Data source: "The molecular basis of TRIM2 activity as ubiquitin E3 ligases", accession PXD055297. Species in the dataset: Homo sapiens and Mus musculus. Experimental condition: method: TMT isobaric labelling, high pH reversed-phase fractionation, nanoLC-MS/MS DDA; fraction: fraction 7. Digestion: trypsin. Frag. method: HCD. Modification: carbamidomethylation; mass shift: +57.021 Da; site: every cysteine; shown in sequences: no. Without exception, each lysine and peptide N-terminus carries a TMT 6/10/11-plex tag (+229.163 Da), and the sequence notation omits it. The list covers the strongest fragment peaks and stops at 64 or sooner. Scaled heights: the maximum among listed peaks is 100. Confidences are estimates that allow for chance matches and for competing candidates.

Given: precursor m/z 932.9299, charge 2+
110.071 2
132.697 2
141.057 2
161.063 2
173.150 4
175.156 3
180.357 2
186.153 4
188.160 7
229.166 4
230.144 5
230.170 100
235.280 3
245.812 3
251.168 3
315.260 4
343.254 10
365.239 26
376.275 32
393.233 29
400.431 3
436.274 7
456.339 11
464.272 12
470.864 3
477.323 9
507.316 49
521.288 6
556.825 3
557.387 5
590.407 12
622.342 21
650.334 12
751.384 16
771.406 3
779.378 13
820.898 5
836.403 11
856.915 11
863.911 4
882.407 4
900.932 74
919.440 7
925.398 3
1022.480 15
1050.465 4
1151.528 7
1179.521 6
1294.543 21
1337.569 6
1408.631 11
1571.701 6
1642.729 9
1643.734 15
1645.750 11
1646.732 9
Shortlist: {"YAGEEGM[Oxidation]MEDMK": "more likely than not, 65%", "YAGEEGMM[Oxidation]EDMK": "less likely, 30%"}
Positional isomers that this scan does not fully resolve.
Taxon: Mus musculus
What each peak is (top candidate): 230.17 (intact tag) | 365.24 (a1) | 376.28 (y1) | 393.23 (b1) | 436.27 (a2) | 464.27 (b2) | 507.32 (y2) | 521.29 (b3) | 622.34 (y3) | 650.33 (b4) | 751.38 (y4) | 779.38 (b5) | 836.40 (b6) | 900.93 (precursor-CH4SO²⁺) | 919.44 (b7-CH4SO) | 1022.48 (y7-CH4SO) | 1151.53 (y8-CH4SO) | 1179.52 (b9-CH4SO) | 1294.54 (b10-CH4SO) | 1408.63 (y11-CH4SO)